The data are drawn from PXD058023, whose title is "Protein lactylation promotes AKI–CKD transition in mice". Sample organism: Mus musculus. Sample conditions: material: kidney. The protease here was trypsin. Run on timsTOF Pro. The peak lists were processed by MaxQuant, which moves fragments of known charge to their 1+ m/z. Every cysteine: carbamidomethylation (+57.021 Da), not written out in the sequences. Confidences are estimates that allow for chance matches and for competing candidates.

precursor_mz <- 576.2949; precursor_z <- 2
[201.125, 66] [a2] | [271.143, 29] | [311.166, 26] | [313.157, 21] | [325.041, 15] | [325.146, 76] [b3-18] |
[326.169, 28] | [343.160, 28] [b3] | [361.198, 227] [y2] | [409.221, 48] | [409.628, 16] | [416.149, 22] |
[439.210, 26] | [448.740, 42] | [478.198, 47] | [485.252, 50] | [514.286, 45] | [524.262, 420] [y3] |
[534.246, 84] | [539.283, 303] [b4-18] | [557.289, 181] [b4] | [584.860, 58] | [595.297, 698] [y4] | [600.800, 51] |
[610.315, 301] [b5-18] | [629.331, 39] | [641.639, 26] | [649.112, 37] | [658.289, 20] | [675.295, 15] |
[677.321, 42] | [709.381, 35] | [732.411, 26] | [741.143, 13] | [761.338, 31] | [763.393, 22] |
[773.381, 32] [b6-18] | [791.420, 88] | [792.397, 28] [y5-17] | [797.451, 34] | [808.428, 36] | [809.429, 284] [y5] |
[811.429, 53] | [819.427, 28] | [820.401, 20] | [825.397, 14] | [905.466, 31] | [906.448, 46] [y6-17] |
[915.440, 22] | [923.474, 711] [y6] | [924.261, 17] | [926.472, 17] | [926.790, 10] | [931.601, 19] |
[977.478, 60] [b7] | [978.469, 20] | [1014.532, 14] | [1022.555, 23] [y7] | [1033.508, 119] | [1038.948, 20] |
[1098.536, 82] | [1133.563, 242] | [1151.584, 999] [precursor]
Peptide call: EVNK[hydroxyisobutyryl]AYWR [fairly high]
PTMs: hydroxyisobutyrylation on K4
Chemical formula: C53H78N14O15
Calculated mass: 1150.5771 Da
Cleavages seen: 7 of 7
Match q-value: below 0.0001
Protein: Large ribosomal subunit protein mL39 (Mrpl39, Q9JKF7)
Protein positions: 134-141
Order not shown by the fragments: none